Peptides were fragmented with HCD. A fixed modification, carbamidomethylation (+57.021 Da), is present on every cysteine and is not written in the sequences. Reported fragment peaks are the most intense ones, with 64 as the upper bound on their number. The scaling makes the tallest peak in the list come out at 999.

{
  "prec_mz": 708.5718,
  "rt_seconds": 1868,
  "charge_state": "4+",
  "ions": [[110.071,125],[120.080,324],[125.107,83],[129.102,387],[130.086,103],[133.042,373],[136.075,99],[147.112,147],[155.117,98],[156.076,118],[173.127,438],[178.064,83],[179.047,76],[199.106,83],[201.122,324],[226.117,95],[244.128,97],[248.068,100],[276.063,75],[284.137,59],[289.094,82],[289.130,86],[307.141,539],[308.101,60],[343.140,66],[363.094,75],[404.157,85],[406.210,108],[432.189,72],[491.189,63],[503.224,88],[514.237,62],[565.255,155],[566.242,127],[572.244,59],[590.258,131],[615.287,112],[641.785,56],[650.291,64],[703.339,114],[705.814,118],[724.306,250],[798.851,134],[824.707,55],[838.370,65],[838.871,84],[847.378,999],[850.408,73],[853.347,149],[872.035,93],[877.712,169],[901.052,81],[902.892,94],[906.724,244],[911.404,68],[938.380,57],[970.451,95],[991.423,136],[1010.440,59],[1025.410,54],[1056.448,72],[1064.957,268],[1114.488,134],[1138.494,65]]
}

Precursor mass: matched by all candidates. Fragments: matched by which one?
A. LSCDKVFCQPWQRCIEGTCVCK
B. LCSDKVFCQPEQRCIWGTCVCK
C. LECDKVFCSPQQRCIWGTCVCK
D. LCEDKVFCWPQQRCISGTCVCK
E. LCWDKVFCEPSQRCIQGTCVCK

Answer: A (LSCDKVFCQPWQRCIEGTCVCK). b and y ions matched: 22 for A, 17 for B, 6 for C, 6 for D and 7 for E.

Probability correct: 99%
Assignments:
ion	m/z
y13^2	847.378
y2	307.141
a2	173.127
y1-H2O	129.102
immonium C(cam)	133.042
immonium F	120.080
b2	201.122
y16^2	1064.957
y6	724.306
y21^3	906.724
y20^3	877.712
y13^3	565.255
y7	853.347
y1	147.112
y15^2	991.423
y17^2	1114.488
y12^2	798.851
y4	566.242
y11^2	705.814
b6	703.339
y3	406.210
y1-NH3	130.086
int SC	248.068
int DK	244.128
int QP	226.117
y14-NH3^2	902.892
int CDKV	503.224
y2-H2O	289.130
int CDK	404.157
y13-NH3^2	838.871
int CQ	289.094
int SCD	363.094
int CD	276.063
b7	850.408
y16-NH3^2	1056.448
y14^2	911.404
b3-H2O	343.140
b9	1138.494
y13-H2O^2	838.370
int SCDK	491.189
b8	1010.440
int PW	284.137
y10^2	641.785